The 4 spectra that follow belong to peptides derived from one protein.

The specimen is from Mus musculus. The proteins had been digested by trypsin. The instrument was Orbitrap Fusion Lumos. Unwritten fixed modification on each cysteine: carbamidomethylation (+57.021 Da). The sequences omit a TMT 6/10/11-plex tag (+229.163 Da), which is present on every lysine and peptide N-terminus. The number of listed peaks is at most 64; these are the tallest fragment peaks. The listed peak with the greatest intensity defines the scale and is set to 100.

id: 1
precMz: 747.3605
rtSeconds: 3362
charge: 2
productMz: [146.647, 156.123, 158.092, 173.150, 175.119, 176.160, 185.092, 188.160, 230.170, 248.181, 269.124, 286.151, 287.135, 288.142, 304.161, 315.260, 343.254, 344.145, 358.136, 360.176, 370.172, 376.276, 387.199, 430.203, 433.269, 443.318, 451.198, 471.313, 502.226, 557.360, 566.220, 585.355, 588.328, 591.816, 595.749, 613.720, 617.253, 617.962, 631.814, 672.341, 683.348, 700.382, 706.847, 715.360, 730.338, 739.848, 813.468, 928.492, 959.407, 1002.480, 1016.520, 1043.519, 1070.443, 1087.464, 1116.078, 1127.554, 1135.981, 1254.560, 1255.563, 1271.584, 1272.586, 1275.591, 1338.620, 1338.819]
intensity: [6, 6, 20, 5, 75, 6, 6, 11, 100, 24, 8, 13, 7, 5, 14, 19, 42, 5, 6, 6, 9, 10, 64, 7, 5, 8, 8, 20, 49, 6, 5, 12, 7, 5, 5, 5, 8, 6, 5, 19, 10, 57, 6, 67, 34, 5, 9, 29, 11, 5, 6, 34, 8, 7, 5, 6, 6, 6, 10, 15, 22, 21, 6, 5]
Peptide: LQNDLDDM(ox)ER
Certainty: 0.99
Labelled peaks: 158.092 y1-NH3; 175.119 y1; 230.170 cleaved tag; 286.151 y2-H2O; 287.135 y2-NH3; 304.161 y2; 315.260 a1; 343.254 b1; 344.145 internal-DLD; 358.136 internal-QND; 387.199 y3-CH4SO; 443.318 a2; 451.198 y3; 471.313 b2; 502.226 y4-CH4SO; 557.360 a3; 566.220 y4; 585.355 b3; 617.253 y5-CH4SO; 700.382 b4; 715.360 precursor-CH4SO 2+; 730.338 y6-CH4SO; 813.468 b5; 928.492 b6; 959.407 y8-CH4SO; 1043.519 b7; 1087.464 y9-CH4SO

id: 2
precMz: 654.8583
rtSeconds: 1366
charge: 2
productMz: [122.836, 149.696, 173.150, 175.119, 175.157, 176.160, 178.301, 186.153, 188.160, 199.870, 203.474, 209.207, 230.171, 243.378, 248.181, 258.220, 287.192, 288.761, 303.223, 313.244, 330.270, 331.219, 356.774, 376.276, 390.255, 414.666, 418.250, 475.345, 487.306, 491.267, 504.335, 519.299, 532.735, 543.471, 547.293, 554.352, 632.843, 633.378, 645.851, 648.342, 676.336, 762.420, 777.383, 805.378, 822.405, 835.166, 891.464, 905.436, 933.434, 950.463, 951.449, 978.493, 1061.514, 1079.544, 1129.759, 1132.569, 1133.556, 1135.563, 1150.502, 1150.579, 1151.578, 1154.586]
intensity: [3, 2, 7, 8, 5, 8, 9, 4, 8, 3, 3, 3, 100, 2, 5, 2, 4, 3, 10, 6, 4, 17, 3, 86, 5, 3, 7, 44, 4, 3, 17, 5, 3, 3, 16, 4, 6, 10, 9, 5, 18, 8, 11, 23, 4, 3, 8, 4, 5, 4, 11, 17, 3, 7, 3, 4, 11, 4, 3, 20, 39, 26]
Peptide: TSEEEQK
Certainty: 0.99
Labelled peaks: 230.171 cleaved tag; 303.223 a1; 331.219 b1; 376.276 y1; 390.255 a2; 418.250 b2; 487.306 y2-NH3; 504.335 y2; 519.299 a3; 547.293 b3; 633.378 y3; 645.851 precursor-H2O 2+; 648.342 a4; 676.336 b4; 762.420 y4; 777.383 a5; 805.378 b5; 891.464 y5; 933.434 b6; 978.493 y6

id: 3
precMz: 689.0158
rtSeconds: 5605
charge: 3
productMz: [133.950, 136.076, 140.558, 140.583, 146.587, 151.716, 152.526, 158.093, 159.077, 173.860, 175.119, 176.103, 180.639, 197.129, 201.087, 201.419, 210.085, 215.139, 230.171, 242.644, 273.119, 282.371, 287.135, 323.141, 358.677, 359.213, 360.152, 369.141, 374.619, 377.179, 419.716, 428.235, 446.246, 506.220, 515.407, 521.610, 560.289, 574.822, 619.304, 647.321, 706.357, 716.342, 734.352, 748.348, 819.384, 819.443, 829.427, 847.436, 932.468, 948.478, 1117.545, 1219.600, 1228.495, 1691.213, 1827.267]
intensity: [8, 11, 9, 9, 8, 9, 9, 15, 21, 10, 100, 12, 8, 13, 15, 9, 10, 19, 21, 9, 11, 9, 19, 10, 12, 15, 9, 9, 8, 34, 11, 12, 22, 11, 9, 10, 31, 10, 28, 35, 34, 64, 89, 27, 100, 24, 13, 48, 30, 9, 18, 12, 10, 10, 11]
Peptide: ESNSSLTGQLAELESDR
Certainty: 0.99
Labelled peaks: 158.093 y1-NH3; 159.077 internal-TG; 175.119 y1; 197.129 internal-LT-H2O; 201.087 internal-AE; 215.139 internal-LT; 230.171 cleaved tag; 273.119 y2-NH3; 287.135 internal-TGQ; 359.213 b1; 360.152 y3-NH3; 377.179 y3; 428.235 b2-H2O; 446.246 b2; 506.220 y4; 560.289 b3; 619.304 y5; 647.321 b4; 706.357 a5; 716.342 b5-H2O; 734.352 b5; 748.348 y6; 819.384 y7; 819.443 a6; 829.427 b6-H2O; 847.436 b6; 932.468 y8; 948.478 b7; 1117.545 y10

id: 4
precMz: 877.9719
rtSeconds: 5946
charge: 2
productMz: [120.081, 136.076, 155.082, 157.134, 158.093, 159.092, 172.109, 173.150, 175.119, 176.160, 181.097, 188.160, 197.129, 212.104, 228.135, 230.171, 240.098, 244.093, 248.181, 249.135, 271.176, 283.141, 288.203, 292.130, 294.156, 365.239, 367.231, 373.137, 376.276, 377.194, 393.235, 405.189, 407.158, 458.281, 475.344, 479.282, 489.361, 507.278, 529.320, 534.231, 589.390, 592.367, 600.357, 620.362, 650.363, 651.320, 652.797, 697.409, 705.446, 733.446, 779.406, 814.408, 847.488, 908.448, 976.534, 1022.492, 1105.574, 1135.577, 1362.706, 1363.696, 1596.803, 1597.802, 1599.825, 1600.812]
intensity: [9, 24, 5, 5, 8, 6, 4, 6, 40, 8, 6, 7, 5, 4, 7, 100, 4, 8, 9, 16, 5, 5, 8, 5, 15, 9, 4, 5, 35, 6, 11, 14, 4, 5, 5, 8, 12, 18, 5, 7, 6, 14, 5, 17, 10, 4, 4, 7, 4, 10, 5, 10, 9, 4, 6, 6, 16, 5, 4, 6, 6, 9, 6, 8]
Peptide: YNLLNEEYQALR
Certainty: 0.99
Labelled peaks: 136.076 imm(Y); 158.093 y1-NH3; 175.119 y1; 230.171 cleaved tag; 271.176 y2-NH3; 288.203 y2; 365.239 a1; 373.137 internal-NEE; 393.235 b1; 479.282 a2; 507.278 b2; 592.367 a3; 620.362 b3; 650.363 y5; 705.446 a4; 733.446 b4; 779.406 y6; 847.488 b5; 908.448 y7; 976.534 b6; 1022.492 y8; 1105.574 b7; 1135.577 y9; 1362.706 y11

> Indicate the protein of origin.
Coiled-coil domain-containing protein 136 (Ccdc136, Q3TVA9).

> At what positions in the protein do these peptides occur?
LQNDLDDMER (176-185), YNLLNEEYQALR (230-241), ESNSSLTGQLAELESDR (242-258), TSEEEQK (331-337).

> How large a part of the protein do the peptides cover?
The coverage comes to 46 of 1136 residues, or 4%.